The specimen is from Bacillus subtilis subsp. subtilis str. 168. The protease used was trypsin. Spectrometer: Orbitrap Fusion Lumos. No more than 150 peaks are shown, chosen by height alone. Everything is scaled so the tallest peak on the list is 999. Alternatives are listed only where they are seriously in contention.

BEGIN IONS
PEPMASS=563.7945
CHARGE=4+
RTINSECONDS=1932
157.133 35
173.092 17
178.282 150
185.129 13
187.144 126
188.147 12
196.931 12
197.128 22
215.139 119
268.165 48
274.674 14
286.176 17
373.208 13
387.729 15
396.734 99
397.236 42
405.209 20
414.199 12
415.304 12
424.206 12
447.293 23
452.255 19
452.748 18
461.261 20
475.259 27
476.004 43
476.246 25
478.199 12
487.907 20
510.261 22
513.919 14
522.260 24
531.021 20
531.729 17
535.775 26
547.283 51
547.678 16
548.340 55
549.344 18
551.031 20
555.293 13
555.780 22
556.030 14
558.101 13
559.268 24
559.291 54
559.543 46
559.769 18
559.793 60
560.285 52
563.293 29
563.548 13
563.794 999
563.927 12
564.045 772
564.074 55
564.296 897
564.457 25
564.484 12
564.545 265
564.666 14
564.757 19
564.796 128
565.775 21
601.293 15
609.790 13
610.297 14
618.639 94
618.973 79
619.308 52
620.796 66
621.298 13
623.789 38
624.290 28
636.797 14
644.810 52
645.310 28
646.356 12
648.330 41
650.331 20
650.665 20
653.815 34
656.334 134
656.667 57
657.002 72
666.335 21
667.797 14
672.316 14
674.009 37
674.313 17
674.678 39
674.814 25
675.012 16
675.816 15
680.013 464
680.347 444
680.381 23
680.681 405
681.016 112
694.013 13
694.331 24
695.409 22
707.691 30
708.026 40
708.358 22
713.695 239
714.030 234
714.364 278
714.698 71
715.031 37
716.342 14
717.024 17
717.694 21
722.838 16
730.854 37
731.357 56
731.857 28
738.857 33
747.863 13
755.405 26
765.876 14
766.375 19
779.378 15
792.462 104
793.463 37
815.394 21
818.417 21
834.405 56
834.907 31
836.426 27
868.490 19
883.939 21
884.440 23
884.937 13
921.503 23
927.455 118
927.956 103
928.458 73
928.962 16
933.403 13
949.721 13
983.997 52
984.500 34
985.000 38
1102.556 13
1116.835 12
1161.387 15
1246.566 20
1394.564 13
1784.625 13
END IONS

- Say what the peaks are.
  y4+ (447.293), y5+ +T (548.340), y5++ (274.674), y6+ +F (695.409), y7+ +P (792.462), y7++ (396.734), y8+ +E (921.503), y8++ (461.261), y12++ (716.342), y13++ +V (765.876), y14++ +H (834.405), y15++ +V (883.939), y16++ +S (927.455), y16+++ (618.639), y17++ +L (983.997), y17+++ (656.334), y18+++ +A (680.013), y18++++ (510.261), y19+++ +T (713.695), b2+ +IT (215.139), b3+ +A (286.176), b12++ (666.335), b13++ +E (730.854), b14++ +P (779.378), y7-H2O++ (387.729), y8-H2O++ (452.255), b2-H2O+ (197.128), b3-H2O+ (268.165), a2+ (187.144), parent-H2O++++ (559.291), parent-NH3++++ (559.543), parent++++ (563.794), int(AL-CO) (157.133), int(TA) (173.092), int(AL) (185.129), int(TALS) (373.208), int(PFTTAK) (646.356), a2+ isotope (188.147), y7++ isotope (397.236), y5+ isotope (549.344), parent-NH3++++ isotope (559.793), parent++++ isotope (564.045), parent++++ 2nd isotope (564.296), parent++++ 3rd isotope (564.545), y16+++ isotope (618.973), y16+++ 2nd isotope (619.308), y17+++ isotope (656.667), y17+++ 2nd isotope (657.002), y18+++ isotope (680.347), y18+++ 2nd isotope (680.681), y18+++ 3rd isotope (681.016), y19+++ isotope (714.030), y19+++ 2nd isotope (714.364), y19+++ 3rd isotope (714.698), b13++ isotope (731.357), b13++ 2nd isotope (731.857), y13++ isotope (766.375), y7+ isotope (793.463), y14++ isotope (834.907), y15++ isotope (884.440), y15++ 2nd isotope (884.937), y16++ isotope (927.956), y16++ 2nd isotope (928.458), y16++ 3rd isotope (928.962), y17++ isotope (984.500), y17++ 2nd isotope (985.000)

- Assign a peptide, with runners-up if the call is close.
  {"ITALSVHVHDEEEPFTTAKK": "confident"}